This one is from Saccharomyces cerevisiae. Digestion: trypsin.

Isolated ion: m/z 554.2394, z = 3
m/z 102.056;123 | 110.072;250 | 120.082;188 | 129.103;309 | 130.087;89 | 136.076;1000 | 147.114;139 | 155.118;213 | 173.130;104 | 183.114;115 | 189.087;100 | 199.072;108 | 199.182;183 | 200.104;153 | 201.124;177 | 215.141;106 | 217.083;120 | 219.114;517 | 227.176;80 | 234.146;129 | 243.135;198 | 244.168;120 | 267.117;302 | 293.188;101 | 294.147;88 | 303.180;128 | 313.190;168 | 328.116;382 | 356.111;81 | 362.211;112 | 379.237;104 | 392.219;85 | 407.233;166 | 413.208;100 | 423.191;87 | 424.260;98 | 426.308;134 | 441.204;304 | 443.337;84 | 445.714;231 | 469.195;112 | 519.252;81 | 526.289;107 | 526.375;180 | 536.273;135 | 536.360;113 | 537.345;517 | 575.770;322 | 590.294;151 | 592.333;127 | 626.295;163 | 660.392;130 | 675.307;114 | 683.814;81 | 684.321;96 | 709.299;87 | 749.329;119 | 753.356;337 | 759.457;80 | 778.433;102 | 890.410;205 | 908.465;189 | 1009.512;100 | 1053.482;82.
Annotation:
  303.180 y2
  519.252 y4
  590.294 y5
  753.356 y6
  890.410 y7
  445.714 y7(2+)
  1053.482 y8
  575.770 y9(2+)
  626.295 y10(2+)
  683.814 y11(2+)
  749.329 y12(2+)
  267.117 a2
  102.056 imm(E)
  110.072 imm(H)
  136.076 imm(Y)
  684.321 y11(2+) M+1
ID: YMDTPYHYASEQR
Chance of being right: 99%
Alternative assignments: n/a
PTMs: none; Formula: C73H101N19O24S; Calculated monoisotopic mass: 1659.6988 Da; Error: -1.4 ppm; Explained intensity: 33%; Protein match: Membrane-anchored lipid-binding protein LAM5 (LAM5, P43560); Residues: 184-196; Measured neutral mass: 1659.696 Da; Order not shown by the fragments: S10-E11, Q12-R13